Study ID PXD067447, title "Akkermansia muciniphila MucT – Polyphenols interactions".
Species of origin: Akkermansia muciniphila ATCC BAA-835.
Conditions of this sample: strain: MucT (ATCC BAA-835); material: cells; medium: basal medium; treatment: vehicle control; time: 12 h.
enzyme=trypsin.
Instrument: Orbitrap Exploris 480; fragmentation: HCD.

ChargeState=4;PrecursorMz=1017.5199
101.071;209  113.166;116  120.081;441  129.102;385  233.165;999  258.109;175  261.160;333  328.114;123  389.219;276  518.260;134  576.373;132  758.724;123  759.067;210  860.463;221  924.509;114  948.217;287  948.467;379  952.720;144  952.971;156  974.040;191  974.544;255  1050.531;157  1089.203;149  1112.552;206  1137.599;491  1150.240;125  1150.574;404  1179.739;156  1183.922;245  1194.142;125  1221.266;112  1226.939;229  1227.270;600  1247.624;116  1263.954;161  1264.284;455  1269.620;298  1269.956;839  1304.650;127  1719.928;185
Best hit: FIQETLADFRESGADLPDDVKPEYAEIEAQLSLKTK [very likely, 90%]
PTMs: none
Chemical formula: C181H284N44O62
Matched intensity: 76%
Cleavages seen: 12 of 35
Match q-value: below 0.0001
Source protein: oligopeptidase A (Amuc_2167, B2UPU6)
Precursor neutral mass: 4066.050 Da
Residues the ladder does not order: F1-I2, A7-D8, F9-D15, P17-D19, P22-L31, S32-K36
Peak identities:
101.071;209(immonium Q)  113.166;116(unknown)  120.081;441(immonium F)  129.102;385(y1-H2O+)  233.165;999(a2+)  258.109;175(int(QE))  261.160;333(b2+)  328.114;123(int(PDD))  389.219;276(b3+)  518.260;134(b4+)  576.373;132(y5+)  758.724;123(y20+++)  759.067;210(unknown)  860.463;221(y15++)  924.509;114(y16++)  948.217;287(unknown)  948.467;379(unknown)  952.720;144(unknown)  952.971;156(unknown)  974.040;191(y17++)  974.544;255(y17++ iso1)  1050.531;157(y28+++)  1089.203;149(unknown)  1112.552;206(y30+++)  1137.599;491(y20++)  1150.240;125(y31+++)  1150.574;404(y31+++ iso1)  1179.739;156(unknown)  1183.922;245(y32+++)  1194.142;125(y21++)  1221.266;112(unknown)  1226.939;229(y33+++)  1227.270;600(y33+++ iso1)  1247.624;116(unknown)  1263.954;161(unknown)  1264.284;455(unknown)  1269.620;298(y34+++)  1269.956;839(y34+++ iso1)  1304.650;127(unknown)  1719.928;185(y15+)